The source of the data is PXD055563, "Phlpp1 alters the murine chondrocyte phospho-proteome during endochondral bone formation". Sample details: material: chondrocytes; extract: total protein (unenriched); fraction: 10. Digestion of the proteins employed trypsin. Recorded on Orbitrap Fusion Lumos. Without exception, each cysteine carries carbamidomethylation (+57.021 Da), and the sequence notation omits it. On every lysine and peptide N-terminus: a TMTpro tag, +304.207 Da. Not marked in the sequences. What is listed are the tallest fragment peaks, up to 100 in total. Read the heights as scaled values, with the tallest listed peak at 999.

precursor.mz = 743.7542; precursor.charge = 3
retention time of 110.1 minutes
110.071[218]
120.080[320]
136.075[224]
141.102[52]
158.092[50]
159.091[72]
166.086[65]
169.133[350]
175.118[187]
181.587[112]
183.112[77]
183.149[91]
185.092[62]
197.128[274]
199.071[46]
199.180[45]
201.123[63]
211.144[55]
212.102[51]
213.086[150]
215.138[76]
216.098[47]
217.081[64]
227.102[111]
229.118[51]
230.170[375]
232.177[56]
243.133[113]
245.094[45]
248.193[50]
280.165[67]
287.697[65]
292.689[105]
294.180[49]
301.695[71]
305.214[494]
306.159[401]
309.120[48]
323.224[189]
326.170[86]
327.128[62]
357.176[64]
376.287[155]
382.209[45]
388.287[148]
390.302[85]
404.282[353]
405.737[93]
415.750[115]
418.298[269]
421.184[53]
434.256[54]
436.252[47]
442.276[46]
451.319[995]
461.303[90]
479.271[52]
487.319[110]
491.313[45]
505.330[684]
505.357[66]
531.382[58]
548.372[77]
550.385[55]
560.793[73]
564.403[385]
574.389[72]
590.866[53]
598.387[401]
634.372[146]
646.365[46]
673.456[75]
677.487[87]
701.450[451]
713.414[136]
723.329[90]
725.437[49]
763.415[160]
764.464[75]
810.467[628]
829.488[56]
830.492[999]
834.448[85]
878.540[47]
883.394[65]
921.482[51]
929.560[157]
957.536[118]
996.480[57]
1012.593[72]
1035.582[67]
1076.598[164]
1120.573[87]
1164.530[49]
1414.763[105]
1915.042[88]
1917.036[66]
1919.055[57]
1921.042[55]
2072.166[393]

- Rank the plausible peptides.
  * VTPVEVM(+15.99)PVFPDFK 0.99

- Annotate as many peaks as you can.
  120.080 F immonium; 169.133 int PV-CO; 185.092 int PD-CO; 197.128 int PV; 201.123 int VE-CO; 213.086 int PD; 229.118 int VE; 245.094 int M(+15.99)P; 305.214 cleaved tag; 326.170 int PVE; 376.287 a1; 404.282 b1; 405.737 y4^2+; 451.319 y1; 479.271 y5^2+; 487.319 b2-H2O; 505.330 b2; 574.389 a3; 598.387 y2; 673.456 a4; 701.450 b4; 713.414 y3; 810.467 y4; 830.492 b5; 929.560 b6; 957.536 y5; 1012.593 b7-CH4SO; 1076.598 b7

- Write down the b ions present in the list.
  b1, b2, b4, b5, b6 and b7.

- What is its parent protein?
  RNA polymerase II-associated factor 1 homolog (Paf1, Q8K2T8), residues 199 to 212.